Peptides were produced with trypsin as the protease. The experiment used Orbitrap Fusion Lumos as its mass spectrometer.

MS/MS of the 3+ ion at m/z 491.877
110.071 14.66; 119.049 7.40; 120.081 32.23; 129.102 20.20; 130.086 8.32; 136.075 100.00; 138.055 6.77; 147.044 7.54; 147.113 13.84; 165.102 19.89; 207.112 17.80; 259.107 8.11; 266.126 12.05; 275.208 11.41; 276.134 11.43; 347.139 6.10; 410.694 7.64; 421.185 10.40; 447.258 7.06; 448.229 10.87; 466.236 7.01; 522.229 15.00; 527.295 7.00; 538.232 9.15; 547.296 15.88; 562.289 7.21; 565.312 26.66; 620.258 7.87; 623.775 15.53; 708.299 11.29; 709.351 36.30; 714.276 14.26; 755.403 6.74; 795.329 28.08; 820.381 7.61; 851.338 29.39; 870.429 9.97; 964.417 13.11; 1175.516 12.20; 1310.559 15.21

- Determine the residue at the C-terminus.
  Lysine (K).

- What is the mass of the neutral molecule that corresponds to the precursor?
  1472.609 Da, which is the difference m/z − 1.00728 multiplied by 3.

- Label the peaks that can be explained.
  110.071 = H immonium, 129.102 = y1-H2O, 130.086 = y1-NH3, 136.075 = Y immonium, 147.113 = y1, 207.112 = a2, 347.139 = internal AM[Oxidation]Q, 538.232 = y8-NH3^2+, 620.258 = y9^2+, 714.276 = y5, 851.338 = y6, 964.417 = y7, 1175.516 = y9-CH4SO, 1310.559 = y10

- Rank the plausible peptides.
  YAM[Oxidation]QLHEDC[Carbamidomethyl]YK (prob. 99%)

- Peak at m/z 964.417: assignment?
  m/z 964.417: y7, the last 7 residues (LHEDCYK), charge 1+.

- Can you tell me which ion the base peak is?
  That peak, m/z 136.075, is Y immonium: the immonium ion of tyrosine.